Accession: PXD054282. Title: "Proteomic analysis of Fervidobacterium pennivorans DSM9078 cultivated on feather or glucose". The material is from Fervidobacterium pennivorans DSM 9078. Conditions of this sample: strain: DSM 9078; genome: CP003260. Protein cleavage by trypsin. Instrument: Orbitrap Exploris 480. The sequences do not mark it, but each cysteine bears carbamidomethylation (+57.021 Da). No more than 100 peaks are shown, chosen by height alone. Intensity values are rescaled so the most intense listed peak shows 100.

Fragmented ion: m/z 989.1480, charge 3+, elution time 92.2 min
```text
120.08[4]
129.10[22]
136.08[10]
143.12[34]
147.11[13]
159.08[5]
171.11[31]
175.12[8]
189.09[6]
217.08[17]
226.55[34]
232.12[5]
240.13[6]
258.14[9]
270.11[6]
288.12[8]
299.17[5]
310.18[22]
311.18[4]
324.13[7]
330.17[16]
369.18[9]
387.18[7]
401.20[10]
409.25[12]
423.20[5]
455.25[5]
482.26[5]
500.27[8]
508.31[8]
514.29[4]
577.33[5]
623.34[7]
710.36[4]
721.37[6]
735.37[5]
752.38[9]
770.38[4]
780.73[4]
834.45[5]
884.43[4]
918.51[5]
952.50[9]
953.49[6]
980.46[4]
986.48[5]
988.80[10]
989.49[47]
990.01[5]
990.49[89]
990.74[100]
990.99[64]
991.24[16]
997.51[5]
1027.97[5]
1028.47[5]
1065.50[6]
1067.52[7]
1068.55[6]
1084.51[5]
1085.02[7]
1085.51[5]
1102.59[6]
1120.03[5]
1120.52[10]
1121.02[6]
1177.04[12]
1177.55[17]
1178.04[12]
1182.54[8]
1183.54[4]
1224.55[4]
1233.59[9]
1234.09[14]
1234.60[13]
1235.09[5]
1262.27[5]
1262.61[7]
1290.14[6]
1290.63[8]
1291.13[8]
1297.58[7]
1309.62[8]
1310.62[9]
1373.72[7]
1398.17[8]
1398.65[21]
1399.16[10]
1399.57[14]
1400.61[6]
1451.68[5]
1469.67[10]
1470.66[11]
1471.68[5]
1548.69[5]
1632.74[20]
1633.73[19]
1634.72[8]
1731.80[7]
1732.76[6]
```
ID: VASELLNALGEHVYATDDDSIEDVVYK
Reliability: confident, 99%
Modifications: none | Calculated mass: 2964.4240 Da | Share of listed intensity explained: 52% | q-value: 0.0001 | Source protein: CinA-like protein (Ferpe_1812, H9UEC2) | Location: 232-258 | Species: Fervidobacterium pennivorans | Measured neutral mass: 2964.422 Da | Residues whose order the peaks leave open: V1-A2, G10-H12, S20-I21
Peak assignments: {"129.10": "y1-H2O", "136.08": "Y immonium", "143.12": "a2", "147.11": "y1", "159.08": "int AS", "171.11": "b2", "189.09": "int SE-CO", "217.08": "int SE", "240.13": "b3-H2O", "258.14": "b3", "270.11": "int ASE-H2O", "288.12": "int ASE", "299.17": "int LNA", "310.18": "y2", "311.18": "y2+i", "324.13": "int GEH", "330.17": "int SEL", "369.18": "b4-H2O", "387.18": "b4", "401.20": "int ASEL", "409.25": "y3", "423.20": "int GEHV", "482.26": "b5-H2O", "500.27": "b5", "508.31": "y4", "623.34": "y5", "710.36": "b7-NH3", "752.38": "y6", "952.50": "y8", "953.49": "y8+i", "1027.97": "y18^2", "1028.47": "y18^2+i", "1067.52": "y9", "1084.51": "y19^2", "1085.02": "y19^2+i", "1085.51": "y19^2+2i", "1120.03": "y20^2", "1120.52": "y20^2+i", "1121.02": "y20^2+2i", "1177.04": "y21^2", "1177.55": "y21^2+i", "1178.04": "y21^2+2i", "1182.54": "y10", "1183.54": "y10+i", "1233.59": "y22^2", "1234.09": "y22^2+i", "1234.60": "y22^2+2i", "1235.09": "y22^2+3i", "1290.14": "y23^2", "1290.63": "y23^2+i", "1291.13": "y23^2+2i", "1297.58": "y11", "1398.17": "y25^2", "1398.65": "y12", "1469.67": "y13", "1470.66": "y13+i", "1632.74": "y14", "1633.73": "y14+i", "1731.80": "y15"}